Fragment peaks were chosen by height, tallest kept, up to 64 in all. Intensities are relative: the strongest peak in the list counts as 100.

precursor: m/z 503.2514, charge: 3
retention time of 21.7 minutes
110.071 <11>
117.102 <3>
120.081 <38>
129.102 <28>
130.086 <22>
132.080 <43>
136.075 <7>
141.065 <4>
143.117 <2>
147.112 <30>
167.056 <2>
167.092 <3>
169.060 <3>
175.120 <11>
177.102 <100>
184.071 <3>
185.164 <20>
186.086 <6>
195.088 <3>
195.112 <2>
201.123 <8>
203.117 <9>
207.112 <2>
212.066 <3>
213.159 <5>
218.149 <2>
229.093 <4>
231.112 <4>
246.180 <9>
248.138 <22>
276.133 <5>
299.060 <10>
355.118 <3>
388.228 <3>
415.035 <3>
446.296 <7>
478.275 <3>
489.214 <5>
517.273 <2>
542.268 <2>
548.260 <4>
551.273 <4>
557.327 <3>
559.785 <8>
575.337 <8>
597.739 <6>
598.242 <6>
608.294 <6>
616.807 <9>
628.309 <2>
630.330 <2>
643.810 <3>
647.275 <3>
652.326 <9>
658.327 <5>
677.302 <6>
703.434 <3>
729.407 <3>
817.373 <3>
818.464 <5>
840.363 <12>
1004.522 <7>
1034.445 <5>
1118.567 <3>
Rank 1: [Carbamidomethyl]-FANNGEDKESLVK
Assignment confidence: very likely
Could also be: none found
PTMs: carbamidomethylation on the N-terminus; Chemical formula: C64H102N18O24; Backbone bonds with an ion: 10 of 12; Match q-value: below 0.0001; Organism: Phaeodactylum tricornutum; Precursor neutral mass: 1506.732 Da; Order taken from the database: G5-E6, S10-L11
Peak annotations: [(177.102, "a1"), (120.081, "imm F"), (147.112, "y1"), (129.102, "y1-H2O"), (130.086, "y1-NH3"), (248.138, "a2"), (185.164, "internal LV-CO"), (246.180, "y2"), (616.807, "y11^2"), (652.326, "y12^2"), (201.123, "internal SL"), (559.785, "y10^2"), (575.337, "y5"), (1004.522, "y9"), (446.296, "y4"), (608.294, "y11-NH3^2"), (186.086, "internal AN"), (818.464, "y7"), (276.133, "b2"), (213.159, "internal LV"), (229.093, "internal NN"), (551.273, "y10-NH3^2"), (703.434, "y6"), (1118.567, "y10"), (557.327, "y5-H2O"), (643.810, "y12-NH3^2")]

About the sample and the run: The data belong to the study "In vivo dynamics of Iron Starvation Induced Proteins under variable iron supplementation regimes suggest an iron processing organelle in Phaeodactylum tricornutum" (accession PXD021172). The material is from Phaeodactylum tricornutum. Sample conditions: material: cells. Digestion was done with trypsin. Instrument = Q Exactive Plus.